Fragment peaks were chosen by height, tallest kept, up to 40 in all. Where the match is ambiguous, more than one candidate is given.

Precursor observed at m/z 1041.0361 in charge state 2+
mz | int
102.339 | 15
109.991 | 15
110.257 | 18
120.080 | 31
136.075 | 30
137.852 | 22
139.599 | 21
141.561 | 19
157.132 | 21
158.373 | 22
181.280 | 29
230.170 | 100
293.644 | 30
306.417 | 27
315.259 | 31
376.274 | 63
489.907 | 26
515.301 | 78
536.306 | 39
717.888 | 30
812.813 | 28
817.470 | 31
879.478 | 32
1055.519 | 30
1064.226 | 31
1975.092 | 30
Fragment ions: y1+ (376.27); y2+ (536.31); y5+ (879.48); b3+ (515.30); b7+ (1055.52); a1+ (315.26); F immonium (120.08); Y immonium (136.08); whole tag (230.17)
Call: (+229.16)-IGDEYFTFITEC(+57.02)K(+229.16)
Assignment confidence: fairly high
Mods: a TMT 6/10/11-plex tag on the N-terminus, carbamidomethylation on C12 and a TMT 6/10/11-plex tag on K13
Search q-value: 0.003
Protein match: T-complex protein 1 subunit gamma (CCT3, A0ABI7XF76)
Position in protein: 355-367
Species: Felis catus
Residues the ladder does not order: I1-D3, E4-T7, I9-E11

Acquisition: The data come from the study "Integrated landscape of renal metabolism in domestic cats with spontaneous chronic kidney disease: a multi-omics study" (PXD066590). This one is from Felis catus. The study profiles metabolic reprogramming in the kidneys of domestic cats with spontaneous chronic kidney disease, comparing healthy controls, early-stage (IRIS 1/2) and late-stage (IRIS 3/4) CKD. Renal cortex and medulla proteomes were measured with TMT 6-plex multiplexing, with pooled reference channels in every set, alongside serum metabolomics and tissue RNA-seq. Recorded for this sample: material: kidney cortex. The protein sample was treated with trypsin for digestion. Which instrument? Orbitrap Fusion Lumos.